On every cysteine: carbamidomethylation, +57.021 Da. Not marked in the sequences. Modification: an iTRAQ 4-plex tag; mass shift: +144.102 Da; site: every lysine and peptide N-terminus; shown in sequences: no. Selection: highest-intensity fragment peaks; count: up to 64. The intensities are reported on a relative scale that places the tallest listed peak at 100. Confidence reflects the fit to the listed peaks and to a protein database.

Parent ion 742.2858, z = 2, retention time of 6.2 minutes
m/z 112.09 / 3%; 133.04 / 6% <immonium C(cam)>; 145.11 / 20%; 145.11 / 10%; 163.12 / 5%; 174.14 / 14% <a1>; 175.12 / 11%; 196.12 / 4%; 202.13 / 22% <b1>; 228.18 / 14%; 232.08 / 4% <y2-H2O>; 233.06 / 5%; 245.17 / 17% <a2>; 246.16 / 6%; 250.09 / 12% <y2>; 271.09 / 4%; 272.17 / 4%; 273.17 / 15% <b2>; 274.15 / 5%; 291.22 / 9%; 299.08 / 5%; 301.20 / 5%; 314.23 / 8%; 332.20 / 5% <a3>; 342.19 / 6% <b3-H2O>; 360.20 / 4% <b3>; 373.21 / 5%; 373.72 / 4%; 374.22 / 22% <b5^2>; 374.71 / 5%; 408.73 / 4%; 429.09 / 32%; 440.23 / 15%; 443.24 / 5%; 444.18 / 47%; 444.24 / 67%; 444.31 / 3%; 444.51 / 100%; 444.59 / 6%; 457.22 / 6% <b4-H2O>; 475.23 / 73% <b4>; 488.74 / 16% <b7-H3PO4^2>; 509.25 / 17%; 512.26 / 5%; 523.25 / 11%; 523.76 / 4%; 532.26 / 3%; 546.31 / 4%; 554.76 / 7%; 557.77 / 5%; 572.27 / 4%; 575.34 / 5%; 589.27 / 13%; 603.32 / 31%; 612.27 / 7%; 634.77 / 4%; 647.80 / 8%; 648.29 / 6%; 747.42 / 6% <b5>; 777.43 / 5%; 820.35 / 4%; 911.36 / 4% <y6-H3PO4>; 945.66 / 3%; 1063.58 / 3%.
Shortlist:
* GASDKCS[Phospho]CCA [0.99]
Modifications: phosphorylation on S7
Molecular formula: C47[13C]6H91N16[15N]2O23PS3
Monoisotopic mass: 1482.5546 Da
Error: +1.6 ppm
Taxon: Homo sapiens
Order not fixed by the main ion series: C6-C8, C9-A10

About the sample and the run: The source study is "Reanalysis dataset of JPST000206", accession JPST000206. The sample was sourced from Homo sapiens. Quantitative phosphoproteomics comparing a metastatic clone of the colorectal cancer cell line HCT116 with its non-metastatic parent clone. The sample: strain: HCT116; material: cells; extract: IMAC phosphopeptide enrichment; itraq mix: metastatic clone (116, 117) and non-metastatic parent clone (114, 115). enzyme=trypsin. The measurements were made on LTQ Orbitrap Velos.